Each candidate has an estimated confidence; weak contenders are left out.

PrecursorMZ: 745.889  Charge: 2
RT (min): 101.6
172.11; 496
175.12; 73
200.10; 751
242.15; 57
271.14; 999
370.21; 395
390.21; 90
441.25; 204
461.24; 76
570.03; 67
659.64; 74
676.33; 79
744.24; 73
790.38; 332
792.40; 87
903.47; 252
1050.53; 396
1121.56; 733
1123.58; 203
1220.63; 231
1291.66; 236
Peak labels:
y1 175.12
y3 390.21
y4 461.24
y6 676.33
y7 790.38
y8 903.47
y9 1050.53
y10 1121.56
y11 1220.63
y12 1291.66
b2 200.10
b3 271.14
b4 370.21
b5 441.25
a2 172.11
internal-AAV 242.15
Proposed peptide: [Carbamidomethyl]-AAAVAFINNTASQR (prob. 0.75); alternatively something unlisted (prob. 0.25)
Precursor neutral mass: 1489.763 Da

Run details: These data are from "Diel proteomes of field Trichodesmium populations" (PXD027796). Experimental condition: organism: Trichodesmium; material: colonies of mixed morphology; setting: open ocean surface, subtropical Atlantic; extract: SDS protein extract, tryptic digest. Proteins were digested with trypsin. Spectra were acquired on Q Exactive HF.